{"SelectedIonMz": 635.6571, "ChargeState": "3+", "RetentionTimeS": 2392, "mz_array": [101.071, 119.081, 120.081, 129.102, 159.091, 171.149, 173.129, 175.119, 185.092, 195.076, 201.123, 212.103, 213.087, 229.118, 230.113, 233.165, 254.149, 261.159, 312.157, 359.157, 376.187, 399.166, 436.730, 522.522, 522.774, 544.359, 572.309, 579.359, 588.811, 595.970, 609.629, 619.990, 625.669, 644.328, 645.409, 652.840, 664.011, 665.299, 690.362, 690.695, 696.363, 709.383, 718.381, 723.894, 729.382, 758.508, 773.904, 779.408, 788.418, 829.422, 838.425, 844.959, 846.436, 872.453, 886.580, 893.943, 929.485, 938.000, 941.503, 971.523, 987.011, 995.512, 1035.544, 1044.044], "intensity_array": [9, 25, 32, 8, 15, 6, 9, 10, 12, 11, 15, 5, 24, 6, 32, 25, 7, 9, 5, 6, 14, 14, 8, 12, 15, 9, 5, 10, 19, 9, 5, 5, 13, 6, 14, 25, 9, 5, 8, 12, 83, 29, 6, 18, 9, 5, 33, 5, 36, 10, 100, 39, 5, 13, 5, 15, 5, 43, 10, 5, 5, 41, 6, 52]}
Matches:
1. TQEELQSLLERAMNSR | 0.90
Molecular formula: C77H133N25O29S
Calculated mass: 1903.9422 Da
Precursor mass error: +3.8 ppm
Intensity explained: 30%
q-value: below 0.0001
Protein: Uncharacterized protein (Amuc_1599, B2ULN2)
Position in protein: 481-496
Protein's organism: Akkermansia muciniphila
Measured neutral mass: 1903.949 Da
Residues whose order the peaks leave open: T1-Q2, S7-S15
Peak assignments: 101.071 immonium Q, 175.119 y1, 212.103 b2-H2O, 213.087 b2-NH3, 230.113 b2, 359.157 b3, 588.811 y10++, 644.328 y11-NH3++, 652.840 y11++, 709.383 y12++, 773.904 y13++, 829.422 y14-H2O++, 838.425 y14++, 893.943 y15-NH3++

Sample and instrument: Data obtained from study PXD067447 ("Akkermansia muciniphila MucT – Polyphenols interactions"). The sample is from Akkermansia muciniphila ATCC BAA-835. Sample details: strain: MucT (ATCC BAA-835); material: cells; medium: basal medium; treatment: vehicle control; time: 21 h. enzyme=trypsin. Data were collected with HCD fragmentation on Orbitrap Exploris 480.